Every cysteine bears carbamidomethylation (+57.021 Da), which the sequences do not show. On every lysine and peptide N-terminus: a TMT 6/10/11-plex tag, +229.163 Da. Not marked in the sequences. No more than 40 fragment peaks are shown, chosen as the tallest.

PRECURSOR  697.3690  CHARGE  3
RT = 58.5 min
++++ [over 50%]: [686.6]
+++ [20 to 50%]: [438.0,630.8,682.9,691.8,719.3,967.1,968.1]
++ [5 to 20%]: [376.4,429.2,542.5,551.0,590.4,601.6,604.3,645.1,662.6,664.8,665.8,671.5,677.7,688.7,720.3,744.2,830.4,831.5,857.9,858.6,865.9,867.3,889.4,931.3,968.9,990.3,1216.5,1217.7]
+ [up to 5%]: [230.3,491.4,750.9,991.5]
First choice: MNEDGLTPEQRVDK
Reliability: very strong
Not ruled out: nothing close
PTMs: only the fixed ones; Formula: C82[13C]8H150N22[15N]2O30S; Explained intensity: 55%; Bond coverage: 9 of 13; From protein: Visinin-like protein 1 (Vsnl1, P62761); Protein positions: 140-153; Precursor neutral mass: 2089.085 Da; Order taken from the database: N2-E3, G5-L6, P8-E9, Q10-R11
Ion assignments: [(376.4, "y1"), (491.4, "y2"), (590.4, "y3"), (438.0, "y5²⁺"), (551.0, "y7²⁺"), (601.6, "y8²⁺"), (686.6, "y10²⁺"), (744.2, "y11²⁺"), (865.9, "y13²⁺"), (604.3, "b3"), (719.3, "b4"), (889.4, "b6"), (990.3, "b7"), (1216.5, "b9"), (750.9, "b11²⁺"), (857.9, "b13²⁺"), (691.8, "parent-H2O³⁺"), (720.3, "b4+i"), (991.5, "b7+i"), (1217.7, "b9+i")]

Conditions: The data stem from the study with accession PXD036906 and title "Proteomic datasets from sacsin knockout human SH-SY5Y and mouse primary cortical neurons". The sample was prepared from Mus musculus. Digestion: trypsin. MS/MS fragmentation: CID. Fragment m/z values are accurate only to about 0.5.